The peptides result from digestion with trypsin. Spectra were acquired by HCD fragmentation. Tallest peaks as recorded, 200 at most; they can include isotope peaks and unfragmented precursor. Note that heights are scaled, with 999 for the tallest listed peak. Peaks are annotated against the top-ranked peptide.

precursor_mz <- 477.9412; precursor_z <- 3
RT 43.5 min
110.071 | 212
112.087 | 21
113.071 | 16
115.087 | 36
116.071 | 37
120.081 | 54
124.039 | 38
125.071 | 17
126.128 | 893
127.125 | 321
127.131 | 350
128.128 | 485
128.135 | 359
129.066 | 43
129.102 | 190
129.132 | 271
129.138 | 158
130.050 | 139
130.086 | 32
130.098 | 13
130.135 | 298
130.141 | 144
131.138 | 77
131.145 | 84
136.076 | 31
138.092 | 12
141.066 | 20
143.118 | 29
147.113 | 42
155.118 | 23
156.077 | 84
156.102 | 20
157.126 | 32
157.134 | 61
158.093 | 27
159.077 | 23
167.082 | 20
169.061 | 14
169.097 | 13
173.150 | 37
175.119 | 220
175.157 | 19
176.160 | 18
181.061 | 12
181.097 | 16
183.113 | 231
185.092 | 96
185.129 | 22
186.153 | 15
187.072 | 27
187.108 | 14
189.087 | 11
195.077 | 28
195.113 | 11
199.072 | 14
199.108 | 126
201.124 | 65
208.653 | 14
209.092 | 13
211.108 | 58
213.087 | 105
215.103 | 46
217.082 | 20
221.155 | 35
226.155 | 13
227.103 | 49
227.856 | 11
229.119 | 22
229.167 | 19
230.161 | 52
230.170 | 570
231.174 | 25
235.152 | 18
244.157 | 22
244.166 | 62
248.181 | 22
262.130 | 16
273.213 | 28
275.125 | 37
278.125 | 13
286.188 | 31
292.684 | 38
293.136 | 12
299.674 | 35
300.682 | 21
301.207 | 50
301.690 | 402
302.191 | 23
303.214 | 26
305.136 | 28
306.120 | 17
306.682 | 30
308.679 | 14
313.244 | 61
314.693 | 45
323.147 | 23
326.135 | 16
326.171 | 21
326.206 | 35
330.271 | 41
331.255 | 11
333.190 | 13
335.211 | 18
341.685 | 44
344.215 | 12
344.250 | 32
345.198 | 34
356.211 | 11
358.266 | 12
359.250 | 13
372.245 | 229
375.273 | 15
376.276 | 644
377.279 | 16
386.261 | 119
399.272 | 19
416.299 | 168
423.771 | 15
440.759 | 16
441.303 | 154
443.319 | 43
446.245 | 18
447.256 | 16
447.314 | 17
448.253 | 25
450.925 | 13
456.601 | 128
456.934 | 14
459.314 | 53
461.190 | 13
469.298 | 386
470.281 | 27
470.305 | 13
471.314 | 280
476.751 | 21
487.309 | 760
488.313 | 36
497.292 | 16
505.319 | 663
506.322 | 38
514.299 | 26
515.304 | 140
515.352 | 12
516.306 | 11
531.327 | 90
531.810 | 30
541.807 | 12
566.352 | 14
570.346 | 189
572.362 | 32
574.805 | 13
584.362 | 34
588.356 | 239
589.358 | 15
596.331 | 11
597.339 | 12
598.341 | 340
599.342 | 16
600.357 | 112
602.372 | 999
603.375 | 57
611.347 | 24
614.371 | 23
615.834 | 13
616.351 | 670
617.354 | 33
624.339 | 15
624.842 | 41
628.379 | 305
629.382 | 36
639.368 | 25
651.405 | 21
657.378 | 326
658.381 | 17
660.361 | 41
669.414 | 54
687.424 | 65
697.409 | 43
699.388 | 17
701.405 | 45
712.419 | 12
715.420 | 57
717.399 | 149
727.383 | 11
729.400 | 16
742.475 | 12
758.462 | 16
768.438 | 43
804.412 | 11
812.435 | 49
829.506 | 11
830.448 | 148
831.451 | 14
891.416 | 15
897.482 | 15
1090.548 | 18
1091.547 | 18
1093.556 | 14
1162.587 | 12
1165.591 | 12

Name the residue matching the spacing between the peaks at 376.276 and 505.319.
The interval measures 129.043 and matches glutamate (E), residue mass 129.043.

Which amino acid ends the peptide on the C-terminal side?
It is lysine (K).

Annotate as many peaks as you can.
tag reporter (126.128), tag reporter (127.125), tag reporter (127.131), tag reporter (128.128), tag reporter (128.135), tag reporter (129.132), tag reporter (129.138), tag reporter (130.135), tag reporter (130.141), tag reporter (131.138), tag reporter (131.145), internal DP-CO (185.092), internal VD-CO (187.108), internal PE-CO (199.108), internal EV-CO (201.124), internal PE-H2O (209.092), internal EV-H2O (211.108), internal DP (213.087), internal VD (215.103), internal PE (227.103), internal EV (229.119), intact tag (230.170), intact tag isotope (231.174), b2-H2O²⁺ (235.152), b2²⁺ (244.157), y3-H2O²⁺ (292.684), b3-H2O²⁺ (299.674), y3²⁺ (301.690), y3²⁺ isotope (302.191), b3²⁺ (308.679), y1-H2O (358.266), y1-NH3 (359.250), y1 (376.276), y1 isotope (377.279), a2 (459.314), b2-H2O (469.298), b2-NH3 (470.281), b2-H2O isotope (470.305), b2 (487.309), b2 isotope (488.313), y2 (505.319), y2 isotope (506.322), y3-H2O (584.362), a3 (588.356), a3 isotope (589.358), b3-H2O (598.341), b3-H2O isotope (599.342), y3 (602.372), y3 isotope (603.375), b3 (616.351), b3 isotope (617.354), a4 (687.424), b4-H2O (697.409), y4-H2O (699.388), internal K[+229.1629]EVD (701.405), b4 (715.420), y4 (717.399), b5-H2O (812.435), b5 (830.448), b5 isotope (831.451)

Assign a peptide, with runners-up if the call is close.
EK[+229.1629]EVDPEK[+229.1629] (prob. 0.99)

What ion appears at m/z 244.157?
The peak at m/z 244.157 belongs to b2²⁺, i.e. the first 2 residues (EK), charge 2+.

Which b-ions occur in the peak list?
b2, b3, b4 and b5.

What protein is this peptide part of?
DNA topoisomerase 2 (Top2, P15348), residues 1105 to 1112.